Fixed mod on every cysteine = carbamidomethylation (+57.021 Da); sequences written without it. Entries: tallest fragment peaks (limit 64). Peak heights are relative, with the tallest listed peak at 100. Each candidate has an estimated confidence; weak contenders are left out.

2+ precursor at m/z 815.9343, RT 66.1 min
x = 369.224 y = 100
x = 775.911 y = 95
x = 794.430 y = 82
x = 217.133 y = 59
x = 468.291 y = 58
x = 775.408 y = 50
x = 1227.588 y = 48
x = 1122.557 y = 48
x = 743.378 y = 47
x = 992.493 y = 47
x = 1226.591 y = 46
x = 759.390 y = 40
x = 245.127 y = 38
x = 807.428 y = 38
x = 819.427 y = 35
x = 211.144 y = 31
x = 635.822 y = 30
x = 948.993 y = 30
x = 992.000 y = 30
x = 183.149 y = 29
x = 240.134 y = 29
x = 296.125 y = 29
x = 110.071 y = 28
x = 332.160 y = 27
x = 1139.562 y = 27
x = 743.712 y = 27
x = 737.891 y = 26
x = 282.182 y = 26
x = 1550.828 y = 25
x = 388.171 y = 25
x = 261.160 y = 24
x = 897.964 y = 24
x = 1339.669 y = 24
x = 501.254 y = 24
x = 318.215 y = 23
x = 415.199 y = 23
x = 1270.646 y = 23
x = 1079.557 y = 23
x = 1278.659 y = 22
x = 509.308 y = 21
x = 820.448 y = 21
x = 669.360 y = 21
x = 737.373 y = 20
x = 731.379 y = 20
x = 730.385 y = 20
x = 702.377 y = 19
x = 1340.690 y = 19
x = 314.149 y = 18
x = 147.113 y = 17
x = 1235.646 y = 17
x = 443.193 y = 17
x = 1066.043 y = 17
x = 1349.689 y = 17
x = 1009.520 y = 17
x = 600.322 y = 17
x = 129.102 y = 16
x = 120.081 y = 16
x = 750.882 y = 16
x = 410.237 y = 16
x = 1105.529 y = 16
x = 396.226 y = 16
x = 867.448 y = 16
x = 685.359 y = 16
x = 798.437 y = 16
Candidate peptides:
1. LPAAGVGDMVMATVK[Carbamyl]K [90%]
Elemental formula: C70H123N19O21S2 | Theoretical neutral mass: 1629.8582 Da | Share of listed intensity explained: 20% | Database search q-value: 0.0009
Annotated peaks: 147.113 y1+, 318.215 y2+, 1122.557 y10+, 1278.659 y12+, 1349.689 y13+, 759.390 y15++, 211.144 b2+, 282.182 b3+, 410.237 b5+, 509.308 b6+, 129.102 y1-H2O+, 1105.529 y10-NH3+, 750.882 y15-NH3++, 183.149 a2+, 807.428 prec-NH3++

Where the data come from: This one is from Homo sapiens. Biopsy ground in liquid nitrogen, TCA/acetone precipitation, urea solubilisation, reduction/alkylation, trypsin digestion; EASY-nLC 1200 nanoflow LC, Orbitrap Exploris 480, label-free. The sample: material: colon biopsy tissue; clinical group: severe ulcerative colitis; treatment: none (no infliximab history). enzyme=trypsin. These are HCD spectra acquired on Orbitrap Exploris 480.